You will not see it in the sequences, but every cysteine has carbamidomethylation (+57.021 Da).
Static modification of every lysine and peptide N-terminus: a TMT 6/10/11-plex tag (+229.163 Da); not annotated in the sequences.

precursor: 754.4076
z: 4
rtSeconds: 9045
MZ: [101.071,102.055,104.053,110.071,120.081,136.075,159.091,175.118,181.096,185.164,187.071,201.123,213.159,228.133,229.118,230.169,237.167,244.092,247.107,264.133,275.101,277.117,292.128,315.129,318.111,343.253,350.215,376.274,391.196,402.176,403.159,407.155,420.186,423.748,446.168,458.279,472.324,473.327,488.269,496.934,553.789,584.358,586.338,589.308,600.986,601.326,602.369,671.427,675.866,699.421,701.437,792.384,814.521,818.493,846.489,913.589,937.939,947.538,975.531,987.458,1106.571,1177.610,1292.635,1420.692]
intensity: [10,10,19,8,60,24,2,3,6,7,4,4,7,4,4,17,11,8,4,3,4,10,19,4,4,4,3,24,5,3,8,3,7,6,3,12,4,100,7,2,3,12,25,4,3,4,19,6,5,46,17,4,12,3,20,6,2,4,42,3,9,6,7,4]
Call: LDQLFEMADQYQYQVVLVEPK
How sure: fairly confident, 90%
Modified residues: only the fixed ones | Intensity explained: 88% | Bond coverage: 16 of 20 | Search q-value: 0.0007 | Protein: 2',3'-cyclic-nucleotide 3'-phosphodiesterase (Cnp, P16330) | Observed mass: 3013.601 Da
Annotated peaks: 376.274 = y1; 473.327 = y2; 237.167 = y2²⁺; 602.369 = y3; 701.437 = y4; 814.521 = y5; 913.589 = y6; 343.253 = b1; 458.279 = b2; 586.338 = b3; 699.421 = b4; 846.489 = b5; 975.531 = b6; 1106.571 = b7; 1177.610 = b8; 1292.635 = b9; 1420.692 = b10; 584.358 = y3-H2O; 671.427 = a4; 818.493 = a5; 947.538 = a6; 185.164 = internal VL-CO; 187.071 = internal AD; 201.123 = internal VE-CO; 213.159 = internal VL; 228.133 = internal QV; 229.118 = internal VE; 244.092 = internal DQ; 264.133 = internal QY-CO; 277.117 = internal FE; 292.128 = internal QY; 315.129 = internal ADQ; 318.111 = internal MAD; 391.196 = internal YQV; 407.155 = internal DQY; 420.186 = internal QYQ; 446.168 = internal MADQ; 101.071 = immonium Q; 102.055 = immonium E; 104.053 = immonium M; 120.081 = immonium F; 136.075 = immonium Y; 230.169 = whole tag

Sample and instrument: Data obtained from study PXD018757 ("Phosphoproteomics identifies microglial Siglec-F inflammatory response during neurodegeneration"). Sample: Mus musculus. Conditions of this sample: method: TMT labelled, phosphopeptide enrichment, LC-MS/MS; extract: phosphotyrosine enrichment. Proteins were digested with trypsin. Fragmentation by HCD.